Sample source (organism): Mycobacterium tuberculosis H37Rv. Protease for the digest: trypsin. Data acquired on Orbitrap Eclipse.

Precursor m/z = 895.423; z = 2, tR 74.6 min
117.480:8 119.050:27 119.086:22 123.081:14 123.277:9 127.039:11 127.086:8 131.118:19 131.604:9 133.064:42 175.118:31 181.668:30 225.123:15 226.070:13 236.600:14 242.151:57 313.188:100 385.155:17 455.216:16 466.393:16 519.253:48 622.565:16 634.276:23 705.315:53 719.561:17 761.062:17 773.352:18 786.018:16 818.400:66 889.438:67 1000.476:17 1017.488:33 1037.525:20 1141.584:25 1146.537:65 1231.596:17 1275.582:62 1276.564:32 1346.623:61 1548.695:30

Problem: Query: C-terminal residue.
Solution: R (arginine).

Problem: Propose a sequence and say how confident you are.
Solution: LQAMAEEQALADASADR - 99%

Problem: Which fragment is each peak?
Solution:
175.118,y1+
225.123,b2-NH3+
242.151,b2+
313.188,b3+
519.253,y5+
634.276,y6+
705.315,y7+
773.352,b7+
818.400,y8+
889.438,y9+
1000.476,y10-NH3+
1017.488,y10+
1146.537,y11+
1275.582,y12+
1346.623,y13+
1548.695,y15+

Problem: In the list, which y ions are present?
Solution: y1, y5, y6, y7, y8, y9, y10, y11, y12, y13 and y15.

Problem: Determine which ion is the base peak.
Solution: Peak at m/z 313.188, assigned b3+: the first 3 residues (LQA), charge 1+.

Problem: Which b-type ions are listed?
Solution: b2, b3 and b7.

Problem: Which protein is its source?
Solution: Peptide chain release factor 1 (prfA, P9WHG3), residues 279 to 295.